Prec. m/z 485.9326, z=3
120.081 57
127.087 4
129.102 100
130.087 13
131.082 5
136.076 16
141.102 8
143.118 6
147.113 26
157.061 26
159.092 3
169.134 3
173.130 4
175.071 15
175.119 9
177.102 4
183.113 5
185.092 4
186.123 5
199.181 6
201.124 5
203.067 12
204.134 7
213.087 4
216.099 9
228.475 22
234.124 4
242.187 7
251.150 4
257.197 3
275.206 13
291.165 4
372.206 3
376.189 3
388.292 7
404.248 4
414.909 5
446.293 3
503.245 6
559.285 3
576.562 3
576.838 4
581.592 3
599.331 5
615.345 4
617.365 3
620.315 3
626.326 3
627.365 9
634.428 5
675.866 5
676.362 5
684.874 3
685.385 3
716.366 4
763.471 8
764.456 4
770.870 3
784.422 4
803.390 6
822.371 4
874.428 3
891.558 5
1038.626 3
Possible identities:
1) SDTNFKEFVIKK (99%)
Precursor error: -0.7 ppm
Intensity explained: 55%
Bond coverage: 10 of 11
Protein match: Sulfate transporter (SLC26A2, P50443)
Location: 62-73
Observed mass: 1454.776 Da
Order not fixed by the main ion series: F8-V9
Peaks accounted for:
imm. F 120.08
y1-H2O 129.10
y1-NH3 130.09
y1 147.11
a2 175.07
b2 203.07
y2-H2O 257.20
y2 275.21
int. EFV 376.19
y3 388.29
y7²⁺ 446.29
y9²⁺ 576.84
y10²⁺ 627.37
y5 634.43
y11-H2O²⁺ 675.87
y11-NH3²⁺ 676.36
y11²⁺ 684.87
y6 763.47
b7 822.37
y7 891.56
y8 1038.63

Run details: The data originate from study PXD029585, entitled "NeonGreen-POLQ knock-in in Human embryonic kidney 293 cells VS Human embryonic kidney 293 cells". Organism: Homo sapiens. Conditions of this sample: strain: HEK-293T; material: nuclear extract; extract: mNeonGreen-Trap immunoprecipitation. The digesting enzyme was trypsin. The instrument in this experiment was Orbitrap Exploris 480; ions were fragmented by HCD.